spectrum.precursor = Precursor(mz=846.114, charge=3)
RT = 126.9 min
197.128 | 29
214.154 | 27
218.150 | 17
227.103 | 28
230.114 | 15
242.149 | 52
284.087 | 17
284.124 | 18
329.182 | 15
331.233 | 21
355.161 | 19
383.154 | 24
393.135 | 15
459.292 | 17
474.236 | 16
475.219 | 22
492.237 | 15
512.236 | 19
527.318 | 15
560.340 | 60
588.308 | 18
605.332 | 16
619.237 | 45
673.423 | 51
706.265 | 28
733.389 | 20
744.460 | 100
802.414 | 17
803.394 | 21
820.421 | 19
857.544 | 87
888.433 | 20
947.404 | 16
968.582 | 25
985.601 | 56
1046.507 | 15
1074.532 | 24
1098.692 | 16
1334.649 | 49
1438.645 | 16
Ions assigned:
214.154,a2+
218.150,y2+
227.103,internal PE
230.114,internal TQ
242.149,b2+
329.182,b3+
331.233,y3+
459.292,y4+
474.236,b4-H2O+
475.219,b4-NH3+
560.340,y5+
588.308,b5-NH3+
605.332,b5+
619.237,internal PEYND
673.423,y6+
733.389,b6+
744.460,y7+
802.414,b7-H2O+
803.394,b7-NH3+
820.421,b7+
857.544,y8+
968.582,y9-NH3+
985.601,y9+
1046.507,b9+
1098.692,y10+
1438.645,b12+
Match: QLSYLQSPEYNDLQLALTQLAK - 99%
Mods: none
Formula: C114H182N28O37
Bond coverage: 15 of 21
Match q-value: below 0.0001
Stretches of unproven order: Q1-L2, Y4-L5, P8-E9, Y10-D12, A21-K22

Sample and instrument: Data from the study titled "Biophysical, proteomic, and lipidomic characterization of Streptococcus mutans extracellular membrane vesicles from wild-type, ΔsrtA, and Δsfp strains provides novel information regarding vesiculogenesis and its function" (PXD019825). Taxon: Streptococcus mutans serotype C. Proteins were digested with trypsin. The mass spectrometer was Q Exactive HF.